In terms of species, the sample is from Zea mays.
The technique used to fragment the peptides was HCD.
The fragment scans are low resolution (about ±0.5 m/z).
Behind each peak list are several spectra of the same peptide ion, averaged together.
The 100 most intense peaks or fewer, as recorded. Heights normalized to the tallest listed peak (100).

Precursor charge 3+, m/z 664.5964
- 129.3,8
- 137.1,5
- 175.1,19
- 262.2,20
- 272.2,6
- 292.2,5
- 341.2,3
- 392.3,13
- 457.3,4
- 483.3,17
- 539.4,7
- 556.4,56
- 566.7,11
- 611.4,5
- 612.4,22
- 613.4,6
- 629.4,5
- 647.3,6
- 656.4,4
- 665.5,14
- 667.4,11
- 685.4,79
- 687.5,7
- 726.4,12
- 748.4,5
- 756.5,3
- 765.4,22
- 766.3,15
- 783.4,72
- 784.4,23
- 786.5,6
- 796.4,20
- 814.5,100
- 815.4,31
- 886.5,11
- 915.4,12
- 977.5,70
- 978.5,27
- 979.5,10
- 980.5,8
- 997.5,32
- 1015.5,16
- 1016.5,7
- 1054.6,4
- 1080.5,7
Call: HTDEENGMTYEEYMSR
Reliability: 0.99
Modifications: none; Molecular formula: C81H118N22O33S2; Cleavages seen: 10 of 15; Protein: UDP-N-acetylmuramoyl-L-alanyl-D-glutamate--2,6-diaminopimelate ligase MurE homolog, chloroplastic (MURE, K7WCC7); Protein positions: 435-450; Residues whose order the peaks leave open: H1-E4, M8-T9, Y13-M14
Peak labels: 175.1 -> y1, 262.2 -> y2, 556.4 -> y4, 685.4 -> y5, 814.5 -> y6, 977.5 -> y7, 483.3 -> b4, 612.4 -> b5, 726.4 -> b6, 783.4 -> b7, 392.3 -> b7++, 1015.5 -> b9, 539.4 -> y4-NH3, 667.4 -> y5-H2O, 796.4 -> y6-H2O, 765.4 -> b7-H2O, 997.5 -> b9-H2O, 613.4 -> b5 13C, 784.4 -> b7 13C, 815.4 -> y6 13C, 978.5 -> y7 13C, 1016.5 -> b9 13C